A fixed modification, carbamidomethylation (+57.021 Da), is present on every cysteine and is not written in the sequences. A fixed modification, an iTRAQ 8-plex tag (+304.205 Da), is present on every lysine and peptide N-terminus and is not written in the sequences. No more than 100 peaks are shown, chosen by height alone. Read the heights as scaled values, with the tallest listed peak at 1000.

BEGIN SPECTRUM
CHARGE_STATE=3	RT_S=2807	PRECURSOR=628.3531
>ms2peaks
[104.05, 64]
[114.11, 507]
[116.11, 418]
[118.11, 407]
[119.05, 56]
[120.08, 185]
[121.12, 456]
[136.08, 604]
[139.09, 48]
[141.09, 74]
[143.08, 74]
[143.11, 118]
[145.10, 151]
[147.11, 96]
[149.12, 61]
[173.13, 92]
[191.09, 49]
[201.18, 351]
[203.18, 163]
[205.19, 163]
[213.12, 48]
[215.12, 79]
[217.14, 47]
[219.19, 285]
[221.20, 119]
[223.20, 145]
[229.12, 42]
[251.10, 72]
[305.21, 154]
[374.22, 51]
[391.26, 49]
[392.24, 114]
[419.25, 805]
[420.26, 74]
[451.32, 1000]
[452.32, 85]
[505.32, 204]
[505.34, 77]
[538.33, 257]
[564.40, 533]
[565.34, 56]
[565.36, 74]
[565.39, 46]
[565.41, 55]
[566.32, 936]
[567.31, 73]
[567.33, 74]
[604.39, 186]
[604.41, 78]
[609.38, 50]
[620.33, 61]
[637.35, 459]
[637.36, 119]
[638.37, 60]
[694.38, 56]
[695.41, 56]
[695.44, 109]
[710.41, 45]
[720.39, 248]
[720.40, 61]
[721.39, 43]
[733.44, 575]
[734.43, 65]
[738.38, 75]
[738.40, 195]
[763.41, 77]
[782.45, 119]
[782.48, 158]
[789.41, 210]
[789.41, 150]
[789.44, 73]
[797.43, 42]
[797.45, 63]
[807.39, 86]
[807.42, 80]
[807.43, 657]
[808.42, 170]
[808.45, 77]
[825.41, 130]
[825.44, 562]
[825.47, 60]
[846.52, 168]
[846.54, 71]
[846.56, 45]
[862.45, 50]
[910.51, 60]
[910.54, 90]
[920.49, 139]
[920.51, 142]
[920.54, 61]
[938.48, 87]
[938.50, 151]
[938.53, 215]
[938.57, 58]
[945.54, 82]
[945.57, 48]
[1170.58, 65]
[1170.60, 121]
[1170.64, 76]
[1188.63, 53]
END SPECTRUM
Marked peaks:
451.32 y1 +K
564.40 y2 +I
695.44 y3 +M
782.48 y4 +S
945.54 y5 +Y
419.25 b1 +N
566.32 b2 +F
637.36 b3 +A
738.40 b4 +T
825.44 b5 +S
938.53 b6 +L
1188.63 b8 +YS
620.33 b3-NH3
720.40 b4-H2O
807.43 b5-H2O
808.42 b5-NH3
920.51 b6-H2O
1170.60 b8-H2O
391.26 a1
538.33 a2
609.38 a3
710.41 a4
797.45 a5
251.10 YS internal
104.05 immonium M
136.08 immonium Y
305.21 whole tag
114.11 reporter ion
116.11 reporter ion
118.11 reporter ion
121.12 reporter ion
420.26 b1 13C
452.32 y1 13C
567.33 b2 13C
638.37 b3 13C
721.39 b4-H2O 13C
Putative peptide: NFATSLYSMIK [99%]
Calculated mass: 1882.0484 Da | Error: -5.8 ppm | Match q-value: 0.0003 | Protein match: Annexin (ANXA5, A0ABI7XV86) | Residues: 293-303 | Stretches of unproven order: none

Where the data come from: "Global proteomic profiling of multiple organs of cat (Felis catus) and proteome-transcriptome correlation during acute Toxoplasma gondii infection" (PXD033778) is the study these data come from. Organism(s): Felis catus. Sample details: time: 7 days post-infection. Proteins were cut into peptides with trypsin. The spectra were recorded on TripleTOF 5600.